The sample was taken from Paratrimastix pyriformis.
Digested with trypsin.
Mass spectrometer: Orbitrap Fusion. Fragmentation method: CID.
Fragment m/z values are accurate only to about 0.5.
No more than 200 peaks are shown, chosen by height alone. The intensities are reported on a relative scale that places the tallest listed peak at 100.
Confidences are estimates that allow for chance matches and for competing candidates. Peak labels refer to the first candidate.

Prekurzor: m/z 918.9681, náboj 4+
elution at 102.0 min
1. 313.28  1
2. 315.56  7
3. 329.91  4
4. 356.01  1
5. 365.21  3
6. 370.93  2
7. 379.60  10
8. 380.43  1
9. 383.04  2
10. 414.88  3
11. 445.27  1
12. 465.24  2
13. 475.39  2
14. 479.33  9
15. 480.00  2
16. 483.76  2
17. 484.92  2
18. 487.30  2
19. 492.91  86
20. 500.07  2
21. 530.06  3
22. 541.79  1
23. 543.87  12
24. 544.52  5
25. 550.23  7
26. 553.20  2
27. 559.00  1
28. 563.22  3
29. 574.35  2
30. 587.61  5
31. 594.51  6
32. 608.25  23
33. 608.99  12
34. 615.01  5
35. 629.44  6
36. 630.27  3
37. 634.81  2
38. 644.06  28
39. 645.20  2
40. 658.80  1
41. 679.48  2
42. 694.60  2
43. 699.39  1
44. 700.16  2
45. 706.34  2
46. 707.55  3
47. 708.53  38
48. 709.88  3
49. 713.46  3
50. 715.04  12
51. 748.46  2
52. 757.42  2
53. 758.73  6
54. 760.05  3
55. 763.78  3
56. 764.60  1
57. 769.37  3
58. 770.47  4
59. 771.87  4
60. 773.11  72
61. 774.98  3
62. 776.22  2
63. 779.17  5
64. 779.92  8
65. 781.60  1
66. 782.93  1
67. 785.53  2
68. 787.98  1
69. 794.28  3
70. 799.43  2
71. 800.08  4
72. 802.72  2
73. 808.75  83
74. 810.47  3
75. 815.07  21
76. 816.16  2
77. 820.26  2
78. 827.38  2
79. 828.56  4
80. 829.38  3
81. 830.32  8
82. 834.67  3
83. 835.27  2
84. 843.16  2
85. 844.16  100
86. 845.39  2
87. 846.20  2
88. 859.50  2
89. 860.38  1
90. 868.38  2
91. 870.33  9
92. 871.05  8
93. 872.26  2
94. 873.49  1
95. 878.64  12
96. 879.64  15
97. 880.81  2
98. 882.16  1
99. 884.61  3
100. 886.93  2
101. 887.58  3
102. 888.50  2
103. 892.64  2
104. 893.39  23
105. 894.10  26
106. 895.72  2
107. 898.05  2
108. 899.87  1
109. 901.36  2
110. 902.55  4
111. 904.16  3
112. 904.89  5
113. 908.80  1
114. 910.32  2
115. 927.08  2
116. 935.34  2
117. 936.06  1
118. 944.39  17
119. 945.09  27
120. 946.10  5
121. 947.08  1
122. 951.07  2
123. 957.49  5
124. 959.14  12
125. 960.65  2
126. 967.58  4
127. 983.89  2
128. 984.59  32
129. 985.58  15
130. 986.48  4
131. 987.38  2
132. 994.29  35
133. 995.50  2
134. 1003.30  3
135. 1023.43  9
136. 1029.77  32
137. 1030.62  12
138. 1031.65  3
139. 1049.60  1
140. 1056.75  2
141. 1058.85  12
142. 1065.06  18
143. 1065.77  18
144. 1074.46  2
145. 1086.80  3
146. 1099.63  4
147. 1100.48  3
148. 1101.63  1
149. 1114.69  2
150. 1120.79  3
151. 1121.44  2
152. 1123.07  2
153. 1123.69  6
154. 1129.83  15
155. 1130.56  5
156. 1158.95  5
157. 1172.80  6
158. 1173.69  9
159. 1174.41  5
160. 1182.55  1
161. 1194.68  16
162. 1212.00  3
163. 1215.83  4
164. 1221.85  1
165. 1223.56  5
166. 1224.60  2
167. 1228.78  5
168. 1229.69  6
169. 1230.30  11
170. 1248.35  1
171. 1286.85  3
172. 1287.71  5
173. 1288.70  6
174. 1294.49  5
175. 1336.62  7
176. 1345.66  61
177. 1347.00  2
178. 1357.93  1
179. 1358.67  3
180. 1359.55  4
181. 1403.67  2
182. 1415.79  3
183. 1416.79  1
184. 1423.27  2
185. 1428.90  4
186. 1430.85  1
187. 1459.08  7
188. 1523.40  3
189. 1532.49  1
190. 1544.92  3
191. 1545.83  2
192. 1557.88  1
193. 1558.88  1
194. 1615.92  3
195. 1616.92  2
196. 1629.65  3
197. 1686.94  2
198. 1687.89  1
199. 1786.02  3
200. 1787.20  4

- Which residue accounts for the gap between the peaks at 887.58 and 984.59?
  A gap of 97.01 fits proline (P), residue mass 97.05.

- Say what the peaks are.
  629.44 [y3+] | 887.58 [y5+] | 984.59 [y6+] | 492.91 [y6++] | 1099.63 [y7+] | 1228.78 [y8+] | 715.04 [y10++] | 815.07 [y12++] | 944.39 [y14++] | 994.29 [y15++] | 1065.06 [y17++] | 1129.83 [y18++] | 1229.69 [y20++] | 1358.67 [y22++] | 1423.27 [y23++] | 828.56 [b4+] | 957.49 [b5+] | 479.33 [b5++] | 1086.80 [b6+] | 543.87 [b6++] | 1215.83 [b7+] | 608.25 [b7++] | 1286.85 [b8+] | 644.06 [b8++] | 1415.79 [b9+] | 708.53 [b9++] | 1544.92 [b10+] | 773.11 [b10++] | 1615.92 [b11+] | 808.75 [b11++] | 1686.94 [b12+] | 844.16 [b12++] | 1786.02 [b13+] | 893.39 [b13++] | 959.14 [b14++] | 1023.43 [b15++] | 1058.85 [b16++] | 1287.71 [b20++] | 379.60 [b3++ or y4++] | 1029.77 [y16++ or y26+++] | 630.27 [y3+ iso1] | 829.38 [b4+ iso1] | 985.58 [y6+ iso1] | 1100.48 [y7+ iso1] | 1416.79 [b9+ iso1] | 1545.83 [b10+ iso1] | 1616.92 [b11+ iso1] | 1687.89 [b12+ iso1] | 1787.20 [b13+ iso1]

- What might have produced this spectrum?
  (tmt)-K(tmt)AVAEEEAEEAAVMQAEAEEDPEEK(tmt)PR - near certain, 99%

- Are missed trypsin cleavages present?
  Missed sites: 1, after K1.

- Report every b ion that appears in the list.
  b4, b5, b6, b7, b8, b9, b10, b11, b12, b13, b14, b15, b16 and b20.